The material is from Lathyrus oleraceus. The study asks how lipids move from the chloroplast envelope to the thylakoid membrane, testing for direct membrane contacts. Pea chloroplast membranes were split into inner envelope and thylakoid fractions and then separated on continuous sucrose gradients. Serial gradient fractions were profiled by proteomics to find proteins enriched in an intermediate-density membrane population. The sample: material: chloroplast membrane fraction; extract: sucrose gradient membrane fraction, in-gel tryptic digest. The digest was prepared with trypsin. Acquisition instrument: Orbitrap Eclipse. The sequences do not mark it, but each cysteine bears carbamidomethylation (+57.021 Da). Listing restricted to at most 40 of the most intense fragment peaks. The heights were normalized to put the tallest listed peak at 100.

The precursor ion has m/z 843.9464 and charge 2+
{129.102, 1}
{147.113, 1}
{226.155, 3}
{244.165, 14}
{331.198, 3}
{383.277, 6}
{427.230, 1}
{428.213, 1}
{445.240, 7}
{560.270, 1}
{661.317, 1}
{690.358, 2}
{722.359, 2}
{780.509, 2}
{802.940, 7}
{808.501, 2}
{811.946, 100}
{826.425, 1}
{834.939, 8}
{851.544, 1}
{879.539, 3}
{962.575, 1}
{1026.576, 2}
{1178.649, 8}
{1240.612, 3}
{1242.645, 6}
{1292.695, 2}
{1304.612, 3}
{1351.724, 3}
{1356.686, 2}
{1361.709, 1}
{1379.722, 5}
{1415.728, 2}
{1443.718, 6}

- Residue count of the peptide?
  The peptide is 16 residues long.

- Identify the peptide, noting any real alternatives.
  - LLRPGGTIAM(ox)TDNSPK, probability 99%

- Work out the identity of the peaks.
  129.102 is y(1)-H2O, 147.113 is y(1), 226.155 is y(2)-H2O, 244.165 is y(2), 331.198 is y(3), 383.277 is b(3), 427.230 is y(4)-H2O, 428.213 is y(4)-NH3, 445.240 is y(4), 560.270 is y(5), 661.317 is y(6), 722.359 is b(14)^2, 780.509 is a(8), 808.501 is b(8), 811.946 is p-CH4SO^2, 834.939 is p-H2O^2, 851.544 is a(9), 879.539 is b(9), 962.575 is b(10)-CH4SO, 1026.576 is b(10), 1178.649 is b(12)-CH4SO, 1240.612 is y(13)-CH4SO, 1242.645 is b(12), 1292.695 is b(13)-CH4SO, 1304.612 is y(13), 1356.686 is b(13), 1379.722 is b(14)-CH4SO, 1415.728 is a(14), 1443.718 is b(14)

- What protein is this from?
  Methyltransferase domain-containing protein (KIW84_073689, A0A9D4VQQ2, Pisum sativum), residues 296 to 311.

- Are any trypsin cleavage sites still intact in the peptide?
  Missed cleavages: none.

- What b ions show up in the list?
  b3, b8, b9, b10, b12, b13 and b14.